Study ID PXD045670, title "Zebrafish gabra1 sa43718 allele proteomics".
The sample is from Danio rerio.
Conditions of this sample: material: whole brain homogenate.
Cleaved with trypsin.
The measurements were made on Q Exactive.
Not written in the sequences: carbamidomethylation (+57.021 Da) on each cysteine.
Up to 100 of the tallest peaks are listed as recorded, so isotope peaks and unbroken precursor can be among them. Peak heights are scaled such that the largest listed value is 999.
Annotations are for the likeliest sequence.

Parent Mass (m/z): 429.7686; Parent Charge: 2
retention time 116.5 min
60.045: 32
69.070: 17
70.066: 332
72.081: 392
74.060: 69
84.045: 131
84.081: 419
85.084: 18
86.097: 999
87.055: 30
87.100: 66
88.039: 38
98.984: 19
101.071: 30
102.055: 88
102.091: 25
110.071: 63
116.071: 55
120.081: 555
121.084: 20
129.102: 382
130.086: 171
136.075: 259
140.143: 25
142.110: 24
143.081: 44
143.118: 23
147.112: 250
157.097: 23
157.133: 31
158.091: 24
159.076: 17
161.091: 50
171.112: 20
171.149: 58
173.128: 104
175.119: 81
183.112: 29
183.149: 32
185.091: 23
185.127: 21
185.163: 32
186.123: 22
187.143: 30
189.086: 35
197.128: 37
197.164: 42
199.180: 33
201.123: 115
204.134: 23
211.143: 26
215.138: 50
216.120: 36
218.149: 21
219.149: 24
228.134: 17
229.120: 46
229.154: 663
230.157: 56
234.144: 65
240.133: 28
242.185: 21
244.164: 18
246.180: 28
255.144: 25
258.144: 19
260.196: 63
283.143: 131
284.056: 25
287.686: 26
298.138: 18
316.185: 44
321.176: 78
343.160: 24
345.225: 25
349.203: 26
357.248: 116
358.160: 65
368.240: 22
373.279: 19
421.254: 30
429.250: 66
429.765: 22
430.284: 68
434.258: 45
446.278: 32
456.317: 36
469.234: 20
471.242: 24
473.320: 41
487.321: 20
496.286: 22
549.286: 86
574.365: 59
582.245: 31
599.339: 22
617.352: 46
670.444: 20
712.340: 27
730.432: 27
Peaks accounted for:
  84.045 imm(E-H2O)
  84.081 imm(K-NH3)
  85.084 imm(K-NH3) M+1
  86.097 imm(L/I)
  87.100 imm(L/I) M+1
  88.039 imm(D)
  102.055 imm(E)
  129.102 y1-H2O
  130.086 y1-NH3
  147.112 y1
  242.185 b2
  260.196 y2
  358.160 internal IED
  373.279 y3
  421.254 parent-NH3²⁺
  429.765 parent²⁺
  471.242 internal IEDL
  599.339 b5
  617.352 y5
  730.432 y6
Ranking:
#1 KIEDLLK (confidence 60%)
#2 STTIVPLK (confidence 5%)